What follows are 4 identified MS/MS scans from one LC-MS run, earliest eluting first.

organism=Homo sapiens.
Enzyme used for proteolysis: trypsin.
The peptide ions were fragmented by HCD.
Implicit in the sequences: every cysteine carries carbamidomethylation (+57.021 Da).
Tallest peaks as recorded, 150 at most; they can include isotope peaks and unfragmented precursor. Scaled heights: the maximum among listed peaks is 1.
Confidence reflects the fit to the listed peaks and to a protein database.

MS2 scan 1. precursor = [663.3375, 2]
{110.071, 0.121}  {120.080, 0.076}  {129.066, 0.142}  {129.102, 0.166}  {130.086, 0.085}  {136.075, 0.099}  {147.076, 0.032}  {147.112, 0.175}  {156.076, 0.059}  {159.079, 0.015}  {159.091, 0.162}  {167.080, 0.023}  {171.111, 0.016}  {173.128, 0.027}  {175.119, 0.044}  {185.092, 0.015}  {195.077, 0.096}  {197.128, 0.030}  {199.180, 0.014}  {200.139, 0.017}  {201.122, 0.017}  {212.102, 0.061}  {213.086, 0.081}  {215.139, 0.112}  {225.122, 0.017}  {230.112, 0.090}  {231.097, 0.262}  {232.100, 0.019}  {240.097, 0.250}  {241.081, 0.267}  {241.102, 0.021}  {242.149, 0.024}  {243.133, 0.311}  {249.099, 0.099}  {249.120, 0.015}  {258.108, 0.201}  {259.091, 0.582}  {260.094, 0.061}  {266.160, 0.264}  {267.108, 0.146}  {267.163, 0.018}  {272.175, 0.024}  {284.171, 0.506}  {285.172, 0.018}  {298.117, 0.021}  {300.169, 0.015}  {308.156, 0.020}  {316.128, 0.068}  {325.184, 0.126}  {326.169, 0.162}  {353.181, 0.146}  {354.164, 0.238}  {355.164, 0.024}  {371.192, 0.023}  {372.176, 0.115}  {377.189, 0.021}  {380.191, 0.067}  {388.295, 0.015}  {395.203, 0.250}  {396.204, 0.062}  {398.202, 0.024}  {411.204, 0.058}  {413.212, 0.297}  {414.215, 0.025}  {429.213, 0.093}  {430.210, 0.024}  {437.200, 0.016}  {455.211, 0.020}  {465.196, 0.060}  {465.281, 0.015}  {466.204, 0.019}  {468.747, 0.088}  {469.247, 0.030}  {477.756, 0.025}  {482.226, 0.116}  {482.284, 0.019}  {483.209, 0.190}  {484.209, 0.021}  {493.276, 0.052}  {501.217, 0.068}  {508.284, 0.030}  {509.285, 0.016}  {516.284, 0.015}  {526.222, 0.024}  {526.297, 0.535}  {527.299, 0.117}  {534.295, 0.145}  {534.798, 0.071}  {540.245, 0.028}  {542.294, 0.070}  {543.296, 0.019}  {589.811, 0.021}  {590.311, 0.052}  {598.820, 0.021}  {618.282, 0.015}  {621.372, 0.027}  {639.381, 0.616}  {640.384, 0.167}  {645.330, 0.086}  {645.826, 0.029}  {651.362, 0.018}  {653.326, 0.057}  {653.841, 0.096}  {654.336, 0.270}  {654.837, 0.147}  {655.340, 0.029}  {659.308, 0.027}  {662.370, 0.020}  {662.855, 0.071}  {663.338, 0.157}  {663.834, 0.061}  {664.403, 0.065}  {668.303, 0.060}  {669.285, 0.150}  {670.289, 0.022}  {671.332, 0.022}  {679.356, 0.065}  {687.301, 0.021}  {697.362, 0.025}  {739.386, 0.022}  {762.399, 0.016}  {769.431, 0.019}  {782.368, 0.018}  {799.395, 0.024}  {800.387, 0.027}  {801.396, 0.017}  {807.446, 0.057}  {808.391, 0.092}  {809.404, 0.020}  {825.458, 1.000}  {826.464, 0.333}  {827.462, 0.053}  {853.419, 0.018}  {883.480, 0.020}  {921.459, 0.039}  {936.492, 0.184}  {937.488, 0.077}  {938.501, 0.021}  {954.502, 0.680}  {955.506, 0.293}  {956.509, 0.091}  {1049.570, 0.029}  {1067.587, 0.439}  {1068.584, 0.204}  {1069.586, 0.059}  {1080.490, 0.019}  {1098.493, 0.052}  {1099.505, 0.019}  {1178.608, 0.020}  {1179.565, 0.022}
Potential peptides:
* EQ(+0.98)IEWLIEHK	99%
Mods: deamidation on Q2
Molecular formula: C61H92N14O19
Annotated peaks:
y1: 147.112
y2: 284.171
y3: 413.212
y4: 526.297
y5: 639.381
y6: 825.458
y7: 954.502
y7^2: 477.756
y8: 1067.587
y8^2: 534.295
y9^2: 598.820
b2: 259.091
b3: 372.176
b4: 501.217
b5: 687.301
b6: 800.387
b9: 1179.565
y1-18: 129.102
y1-17: 130.086
y2-18: 266.160
y3-18: 395.203
y4-18: 508.284
y5-18: 621.372
y6-18: 807.446
y7-18: 936.492
y7-18^2: 468.747
y8-18: 1049.570
y9-18: 1178.608
y9-18^2: 589.811
b2-18: 241.081
b3-18: 354.164
b4-18: 483.209
b5-18: 669.285
b6-18: 782.368
a2: 231.097
p-18^2: 654.336
p^2: 663.338
int Q(+0.98)I-28: 215.139
int Q(+0.98)I: 243.133
int EH-18: 249.099
int EH: 267.108
int WL-28: 272.175
int EW-18: 298.117
int WL: 300.169
int EW: 316.128
int IEH: 380.191
int IEW-18: 411.204
int IEW: 429.213
int LIEH: 493.276
int IEWL: 542.294
imm. H: 110.071
imm. W: 159.091
a2 13C: 232.100
b2 13C: 260.094
y2-18 13C: 267.163
y2 13C: 285.172
b3-18 13C: 355.164
y3-18 13C: 396.204
y3 13C: 414.215
y7-18^2 13C: 469.247
b4-18 13C: 484.209
y4-18 13C: 509.285
y4 13C: 527.299
y8^2 13C: 534.798
int IEWL 13C: 543.296
y5 13C: 640.384
p-18^2 13C: 654.837
p-18^2 13C2: 655.340
p^2 13C: 663.834
b5-18 13C: 670.289
b6 13C: 801.396
y6 13C: 826.464
y6 13C2: 827.462
y7-18 13C: 937.488
y7 13C: 955.506
y7 13C2: 956.509
y8 13C: 1068.584
y8 13C2: 1069.586

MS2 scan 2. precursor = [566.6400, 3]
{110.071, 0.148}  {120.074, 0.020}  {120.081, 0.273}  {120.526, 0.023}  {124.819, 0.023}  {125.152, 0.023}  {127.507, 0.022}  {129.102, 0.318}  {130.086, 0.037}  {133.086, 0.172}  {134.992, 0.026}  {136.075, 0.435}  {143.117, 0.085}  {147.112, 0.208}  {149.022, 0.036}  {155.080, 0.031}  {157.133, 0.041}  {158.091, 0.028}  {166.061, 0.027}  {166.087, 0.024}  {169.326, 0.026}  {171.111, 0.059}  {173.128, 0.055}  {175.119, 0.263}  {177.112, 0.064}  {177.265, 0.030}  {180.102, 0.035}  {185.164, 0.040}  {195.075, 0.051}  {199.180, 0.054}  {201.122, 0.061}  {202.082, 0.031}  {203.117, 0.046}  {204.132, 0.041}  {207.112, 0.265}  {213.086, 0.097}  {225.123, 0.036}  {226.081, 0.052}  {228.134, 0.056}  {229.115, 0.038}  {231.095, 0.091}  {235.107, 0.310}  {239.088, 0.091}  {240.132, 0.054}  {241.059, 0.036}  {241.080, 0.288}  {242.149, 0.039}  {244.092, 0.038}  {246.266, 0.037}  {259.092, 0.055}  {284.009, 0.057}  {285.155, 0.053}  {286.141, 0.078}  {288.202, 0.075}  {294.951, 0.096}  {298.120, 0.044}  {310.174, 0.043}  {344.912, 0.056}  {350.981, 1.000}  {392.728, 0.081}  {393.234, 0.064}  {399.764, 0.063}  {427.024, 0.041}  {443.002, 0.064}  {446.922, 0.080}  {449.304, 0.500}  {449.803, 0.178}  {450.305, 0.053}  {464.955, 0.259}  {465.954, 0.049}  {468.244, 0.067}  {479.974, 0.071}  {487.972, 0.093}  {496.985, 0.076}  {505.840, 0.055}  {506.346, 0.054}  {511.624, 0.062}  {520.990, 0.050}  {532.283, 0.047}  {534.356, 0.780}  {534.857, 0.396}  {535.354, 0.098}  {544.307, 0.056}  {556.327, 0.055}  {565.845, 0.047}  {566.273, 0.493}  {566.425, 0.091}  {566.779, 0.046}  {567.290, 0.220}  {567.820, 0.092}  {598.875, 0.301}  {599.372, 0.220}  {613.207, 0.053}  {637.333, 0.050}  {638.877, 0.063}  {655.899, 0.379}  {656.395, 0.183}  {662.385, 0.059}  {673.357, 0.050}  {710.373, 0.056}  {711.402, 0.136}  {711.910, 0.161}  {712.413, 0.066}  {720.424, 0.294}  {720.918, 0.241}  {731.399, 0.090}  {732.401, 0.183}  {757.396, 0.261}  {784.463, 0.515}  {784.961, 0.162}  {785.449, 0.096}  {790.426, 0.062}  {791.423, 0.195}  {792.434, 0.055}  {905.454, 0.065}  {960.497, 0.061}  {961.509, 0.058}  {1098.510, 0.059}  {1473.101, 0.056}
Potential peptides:
* EEENEGIVQLRILR	90%
Mods: none
Molecular formula: C72H124N22O25
Annotated peaks:
y1: 175.119
y2: 288.202
y6^2: 399.764
y7^2: 449.304
y8^2: 505.840
y9^2: 534.356
y10^2: 598.875
y11^2: 655.899
y12^2: 720.424
b2: 259.092
y1-17: 158.091
y12-18^2: 711.402
y12-17^2: 711.910
b2-18: 241.080
b5-18: 613.207
a2: 231.095
y7^2 13C: 449.803
y7^2 13C2: 450.305
y8^2 13C: 506.346
y9^2 13C: 534.857
y10^2 13C: 599.372
y11^2 13C: 656.395
y12-17^2 13C: 712.413

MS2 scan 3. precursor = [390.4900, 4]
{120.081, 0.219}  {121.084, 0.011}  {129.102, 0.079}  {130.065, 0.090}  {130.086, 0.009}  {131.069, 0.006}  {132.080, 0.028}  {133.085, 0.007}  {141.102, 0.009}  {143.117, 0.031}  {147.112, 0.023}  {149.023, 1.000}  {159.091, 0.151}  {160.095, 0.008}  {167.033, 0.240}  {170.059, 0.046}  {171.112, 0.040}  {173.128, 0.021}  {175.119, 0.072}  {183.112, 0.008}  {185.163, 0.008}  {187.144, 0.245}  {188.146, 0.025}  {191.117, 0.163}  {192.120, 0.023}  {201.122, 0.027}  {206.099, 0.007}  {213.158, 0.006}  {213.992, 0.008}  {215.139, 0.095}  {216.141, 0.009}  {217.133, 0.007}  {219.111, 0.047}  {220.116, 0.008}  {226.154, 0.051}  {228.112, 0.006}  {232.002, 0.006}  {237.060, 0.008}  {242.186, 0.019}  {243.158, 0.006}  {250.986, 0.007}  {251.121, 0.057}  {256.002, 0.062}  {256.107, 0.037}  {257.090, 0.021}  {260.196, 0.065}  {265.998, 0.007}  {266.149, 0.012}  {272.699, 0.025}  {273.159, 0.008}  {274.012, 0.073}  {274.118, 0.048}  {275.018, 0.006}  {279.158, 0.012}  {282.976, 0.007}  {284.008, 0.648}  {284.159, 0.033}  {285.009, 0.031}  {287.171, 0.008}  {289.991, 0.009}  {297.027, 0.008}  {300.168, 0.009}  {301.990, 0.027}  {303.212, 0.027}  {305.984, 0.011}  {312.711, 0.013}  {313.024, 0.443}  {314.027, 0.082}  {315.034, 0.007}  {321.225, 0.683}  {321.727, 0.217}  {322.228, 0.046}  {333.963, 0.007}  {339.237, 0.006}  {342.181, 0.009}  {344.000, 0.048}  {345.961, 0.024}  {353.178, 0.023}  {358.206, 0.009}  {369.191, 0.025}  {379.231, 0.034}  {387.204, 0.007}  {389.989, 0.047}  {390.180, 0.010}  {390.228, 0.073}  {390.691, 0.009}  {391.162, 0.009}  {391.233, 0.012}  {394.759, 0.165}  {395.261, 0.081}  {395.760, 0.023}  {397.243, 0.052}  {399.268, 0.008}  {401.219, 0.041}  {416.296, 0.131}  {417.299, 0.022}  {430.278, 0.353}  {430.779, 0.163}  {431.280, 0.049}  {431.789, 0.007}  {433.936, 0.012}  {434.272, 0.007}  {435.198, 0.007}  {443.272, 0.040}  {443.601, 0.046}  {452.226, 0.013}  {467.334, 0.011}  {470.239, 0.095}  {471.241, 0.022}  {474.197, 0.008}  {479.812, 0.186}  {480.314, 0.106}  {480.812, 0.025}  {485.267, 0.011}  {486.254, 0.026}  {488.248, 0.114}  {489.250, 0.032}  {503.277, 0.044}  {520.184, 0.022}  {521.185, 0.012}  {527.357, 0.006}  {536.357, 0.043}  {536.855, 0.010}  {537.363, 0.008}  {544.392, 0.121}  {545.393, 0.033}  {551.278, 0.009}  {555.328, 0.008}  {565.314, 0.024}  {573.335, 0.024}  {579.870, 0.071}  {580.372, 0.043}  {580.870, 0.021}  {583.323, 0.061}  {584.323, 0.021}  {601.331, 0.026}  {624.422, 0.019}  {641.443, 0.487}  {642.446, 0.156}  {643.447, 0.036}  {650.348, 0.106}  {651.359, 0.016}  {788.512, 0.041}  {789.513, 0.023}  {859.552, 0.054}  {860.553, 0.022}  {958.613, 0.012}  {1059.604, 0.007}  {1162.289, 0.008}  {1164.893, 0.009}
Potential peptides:
* TLWSLVAFPKLKR	99%
Mods: none
Molecular formula: C76H123N19O16
Annotated peaks:
y1: 175.119
y2: 303.212
y3: 416.296
y4: 544.392
y4^2: 272.699
y5: 641.443
y5^2: 321.225
y6: 788.512
y6^2: 394.759
y7: 859.552
y7^2: 430.278
y8: 958.613
y8^2: 479.812
y9^2: 536.357
y10^2: 579.870
b2: 215.139
b3: 401.219
b4: 488.248
b5: 601.331
y3-17: 399.268
y5-17: 624.422
y5-17^2: 312.711
b4-18: 470.239
b5-18: 583.323
a2: 187.144
a5: 573.335
int VA-28: 143.117
int VA: 171.112
int SL-28: 173.128
int SL-18: 183.112
int LV-28: 185.163
int AF-28: 191.117
int SL: 201.122
int LV: 213.158
int AF: 219.111
int PK: 226.154
int KL: 242.186
int WS-18: 256.107
int WS: 274.118
int LW: 300.168
int PKL: 339.237
int LWS-18: 369.191
int LWS: 387.204
int PKLK: 467.334
imm. F: 120.081
imm. W: 159.091
imm. F 13C: 121.084
imm. W 13C: 160.095
a2 13C: 188.146
int AF-28 13C: 192.120
b2 13C: 216.141
int AF 13C: 220.116
y5^2 13C: 321.727
y5^2 13C2: 322.228
y6^2 13C: 395.261
y6^2 13C2: 395.760
y3 13C: 417.299
y7^2 13C: 430.779
y7^2 13C2: 431.280
b4-18 13C: 471.241
y8^2 13C: 480.314
y8^2 13C2: 480.812
b4 13C: 489.250
y9^2 13C: 536.855
y4 13C: 545.393
y10^2 13C: 580.372
y10^2 13C2: 580.870
b5-18 13C: 584.323
y5 13C: 642.446
y5 13C2: 643.447
y6 13C: 789.513
y7 13C: 860.553

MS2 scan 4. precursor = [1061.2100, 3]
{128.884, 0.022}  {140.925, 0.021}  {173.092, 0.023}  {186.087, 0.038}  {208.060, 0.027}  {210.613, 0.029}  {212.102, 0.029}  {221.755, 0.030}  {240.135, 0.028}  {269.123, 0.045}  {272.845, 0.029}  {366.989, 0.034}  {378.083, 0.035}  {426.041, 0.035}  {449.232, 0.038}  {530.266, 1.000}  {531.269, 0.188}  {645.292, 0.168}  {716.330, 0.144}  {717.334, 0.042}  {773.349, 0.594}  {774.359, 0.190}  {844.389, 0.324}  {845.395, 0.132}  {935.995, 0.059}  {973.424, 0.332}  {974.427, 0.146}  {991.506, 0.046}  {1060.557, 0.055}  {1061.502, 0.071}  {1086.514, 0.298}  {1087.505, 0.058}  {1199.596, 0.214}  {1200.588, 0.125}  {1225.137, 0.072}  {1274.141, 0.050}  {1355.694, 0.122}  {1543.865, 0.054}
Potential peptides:
* GQTALYVAVVNGHLESTQILLEAGADPNGSR as its M+1 isotope	90%
Mods: none
Molecular formula: C137H222N40O47
Annotated peaks:
y5: 530.266
y6: 645.292
y7: 716.330
y8: 773.349
y9: 844.389
y10: 973.424
y11: 1086.514
y12: 1199.596
y25^2: 1274.141
y26^2: 1355.694
b2: 186.087
b19^2: 991.506
b3-18: 269.123
int TA: 173.092
int PN: 212.102
y5 13C: 531.269
y7 13C: 717.334
y8 13C: 774.359
y9 13C: 845.395
y10 13C: 974.427